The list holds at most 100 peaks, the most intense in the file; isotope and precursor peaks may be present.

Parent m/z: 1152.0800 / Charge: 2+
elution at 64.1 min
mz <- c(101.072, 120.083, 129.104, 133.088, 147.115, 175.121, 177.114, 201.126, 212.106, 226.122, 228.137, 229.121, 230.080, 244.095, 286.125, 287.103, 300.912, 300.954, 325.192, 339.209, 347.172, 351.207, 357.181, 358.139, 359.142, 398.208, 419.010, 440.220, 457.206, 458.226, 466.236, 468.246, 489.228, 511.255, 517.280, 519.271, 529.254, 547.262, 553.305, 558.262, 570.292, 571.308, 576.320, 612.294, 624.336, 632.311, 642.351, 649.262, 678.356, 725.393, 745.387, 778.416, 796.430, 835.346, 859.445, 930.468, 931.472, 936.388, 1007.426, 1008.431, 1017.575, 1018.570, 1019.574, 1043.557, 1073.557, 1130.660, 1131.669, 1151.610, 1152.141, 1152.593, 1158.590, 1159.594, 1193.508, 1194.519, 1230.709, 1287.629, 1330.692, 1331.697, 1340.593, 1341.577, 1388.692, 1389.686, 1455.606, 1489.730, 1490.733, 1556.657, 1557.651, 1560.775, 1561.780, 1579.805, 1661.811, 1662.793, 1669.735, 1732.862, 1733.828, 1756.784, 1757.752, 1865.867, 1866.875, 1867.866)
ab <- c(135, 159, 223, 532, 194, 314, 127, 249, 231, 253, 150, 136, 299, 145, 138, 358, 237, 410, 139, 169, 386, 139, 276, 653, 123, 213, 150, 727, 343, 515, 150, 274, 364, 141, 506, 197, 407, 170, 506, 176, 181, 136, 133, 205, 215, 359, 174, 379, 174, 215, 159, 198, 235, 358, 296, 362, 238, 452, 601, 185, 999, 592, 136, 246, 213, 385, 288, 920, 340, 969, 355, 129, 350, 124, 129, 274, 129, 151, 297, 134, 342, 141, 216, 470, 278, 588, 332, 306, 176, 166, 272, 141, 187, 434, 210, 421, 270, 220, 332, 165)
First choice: DLQTIATATTEDIANIDGIGDR
ID confidence: probable
Modifications: none | Chemical formula: C95H159N27O39 | Precursor error: +7.2 ppm | Share of listed intensity explained: 33% | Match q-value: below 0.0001 | Taxon: Leuconostoc gelidum | Stretches of unproven order: D1-L2, G18-I19, G20-D21
Fragment annotation:
Imm-Q	101.072
y1	175.121
a2	201.126
int. GIG	228.137
b2	229.121
y3	347.172
b3	357.181
b4-H2O	440.220
b4	458.226
y5	517.280
b5-H2O	553.305
b5	571.308
b6-H2O	624.336
y6	632.311
b6	642.351
b7-H2O	725.393
y7	745.387
b8-H2O	796.430
y8	859.445
y9	930.468
y9 isotope	931.472
y10	1043.557
y11	1158.590
y11 isotope	1159.594
y12	1287.629
y13	1388.692
y13 isotope	1389.686
y14	1489.730
y14 isotope	1490.733
y15	1560.775
y15 isotope	1561.780
y16	1661.811
y17	1732.862

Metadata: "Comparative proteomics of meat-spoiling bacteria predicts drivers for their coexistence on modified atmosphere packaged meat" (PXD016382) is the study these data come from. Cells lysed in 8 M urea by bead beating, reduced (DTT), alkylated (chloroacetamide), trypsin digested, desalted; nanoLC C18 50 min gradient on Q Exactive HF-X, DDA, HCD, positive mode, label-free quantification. Experimental condition: material: bacterial cells; medium: meat simulation medium; time: exponential growth phase. Digestion: trypsin. Measured on Q Exactive HF-X (HCD).